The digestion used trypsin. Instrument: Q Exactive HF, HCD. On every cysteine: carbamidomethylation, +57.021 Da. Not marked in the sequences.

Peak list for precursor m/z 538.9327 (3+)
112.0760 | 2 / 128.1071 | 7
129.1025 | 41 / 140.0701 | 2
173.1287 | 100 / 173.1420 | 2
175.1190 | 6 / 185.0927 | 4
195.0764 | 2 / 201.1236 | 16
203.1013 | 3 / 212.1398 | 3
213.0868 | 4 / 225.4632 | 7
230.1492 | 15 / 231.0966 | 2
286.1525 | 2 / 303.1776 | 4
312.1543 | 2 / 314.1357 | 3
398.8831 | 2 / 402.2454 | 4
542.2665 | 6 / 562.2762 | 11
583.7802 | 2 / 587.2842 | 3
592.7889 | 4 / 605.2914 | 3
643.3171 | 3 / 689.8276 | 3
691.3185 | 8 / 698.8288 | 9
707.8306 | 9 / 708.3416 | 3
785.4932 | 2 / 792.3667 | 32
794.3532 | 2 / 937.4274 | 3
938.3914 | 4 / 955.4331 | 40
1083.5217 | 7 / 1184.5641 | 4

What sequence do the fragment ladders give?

Precursor m/z 538.9327, charge 3+, neutral mass 1613.776 Da.

The y-ion series, read from the C-terminus, with a start of 19.018 (water plus a proton):
y1 175.1190: +156.1012 = R
y2 303.1776: +128.0586 = Q
y3 402.2454: +99.0678 = V
y4 562.2762: +160.0308 = C(+57.02)
y5 691.3185: +129.0423 = E
y6 792.3667: +101.0482 = T
y7 955.4331: +163.0664 = Y
y8 1083.5217: +128.0886 = K
y9 1184.5641: +101.0424 = T
Gap between the last y ion and the whole peptide (MH+): 430.22 = residues not identified by this step

So far the sequence reads [430.22 Da]TKYTECVQR, with masses in place of the unread parts.

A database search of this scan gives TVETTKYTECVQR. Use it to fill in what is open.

- TVET: calculated 430.206, observed 430.22
Peptide mass: 1613.772 Da (calculated).

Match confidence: 0.99
Interpreted peaks: 175.1190 = y1, 303.1776 = y2, 402.2454 = y3, 562.2762 = y4, 691.3185 = y5, 792.3667 = y6, 955.4331 = y7, 1083.5217 = y8, 542.2665 = y8 2+, 1184.5641 = y9, 592.7889 = y9 2+, 643.3171 = y10 2+, 707.8306 = y11 2+, 201.1236 = b2, 286.1525 = y2-NH3, 937.4274 = y7-H2O, 583.7802 = y9-H2O 2+, 698.8288 = y11-H2O 2+, 312.1543 = b3-H2O, 173.1287 = a2, 185.0927 = TT-H2O internal, 203.1013 = TT internal, 212.1398 = TK-H2O internal, 213.0868 = ET-H2O internal, 230.1492 = TK internal, 231.0966 = ET internal